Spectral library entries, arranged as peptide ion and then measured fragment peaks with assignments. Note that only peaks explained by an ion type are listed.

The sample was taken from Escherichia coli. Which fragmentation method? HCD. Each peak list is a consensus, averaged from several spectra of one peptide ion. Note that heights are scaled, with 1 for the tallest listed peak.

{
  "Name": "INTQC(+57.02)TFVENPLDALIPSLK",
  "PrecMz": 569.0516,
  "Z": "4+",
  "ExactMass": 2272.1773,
  "mass": [101.071, 102.055, 120.081, 129.102, 130.086, 147.113, 157.134, 159.077, 167.081, 173.128, 183.113, 185.092, 185.129, 187.072, 200.140, 201.124, 211.108, 216.098, 219.150, 226.083, 228.135, 230.114, 242.187, 244.093, 247.144, 249.123, 260.197, 326.172, 329.182, 343.161, 347.229, 397.209, 426.272, 444.282, 557.366, 670.451, 741.487, 856.514],
  "i": [0.048, 0.064, 0.193, 0.218, 0.080, 0.170, 0.063, 0.039, 0.086, 0.027, 0.070, 0.112, 0.053, 0.078, 0.058, 0.057, 0.039, 0.048, 0.031, 0.050, 0.181, 0.029, 0.023, 0.073, 0.025, 0.028, 0.113, 0.172, 0.046, 0.054, 0.097, 0.041, 0.077, 1.000, 0.189, 0.088, 0.108, 0.431],
  "assignment": ["imm. Q", "imm. E", "imm. F", "y1-H2O", "y1-NH3", "y1", "int(AL-CO)", "int(DA-CO)", "int(PS-H2O)", "int(SL-CO)", "int(SL-H2O)", "int(PS)", "int(AL)", "int(DA)", "a2", "int(SL)", "b2-NH3", "int(NT)", "int(FV-CO)", "int(EN-H2O)", "b2", "int(TQ)", "y2-H2O", "int(EN)", "int(FV)", "int(TF)", "y2", "int(PLD)", "b3", "int(VEN)", "y3", "int(PLDA)", "y4-H2O", "y4", "y5", "y6", "y7", "y8"]
}
Probability: 0.99

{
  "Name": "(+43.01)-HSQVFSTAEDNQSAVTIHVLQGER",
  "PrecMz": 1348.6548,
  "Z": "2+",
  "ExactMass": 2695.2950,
  "mass": [110.071, 153.077, 175.119, 181.071, 268.104, 315.167, 361.182, 379.135, 396.164, 467.234, 478.203, 489.242, 495.230, 602.326, 625.269, 642.304, 701.391, 712.302, 838.455, 951.534, 1052.581, 1151.642, 1222.675, 1258.613, 1340.152, 1551.817, 1666.846, 1795.870],
  "i": [0.101, 0.087, 0.282, 0.060, 0.201, 0.062, 0.317, 0.670, 0.185, 0.068, 0.708, 0.214, 0.319, 0.590, 0.109, 0.094, 0.455, 0.083, 1.000, 0.304, 0.655, 0.250, 0.082, 0.092, 0.623, 0.304, 0.190, 0.091],
  "assignment": ["imm. H", "a1", "y1", "b1", "b2", "int(SQV)", "y3", "b3-NH3", "b3", "a4", "b4-NH3", "y4", "b4", "y5", "b5-NH3", "b5", "y6", "b6-NH3", "y7", "y8", "y9", "y10", "y11", "y23(2+)", "precursor-NH3(2+)", "y14", "y15", "y16"]
}
Probability: 0.99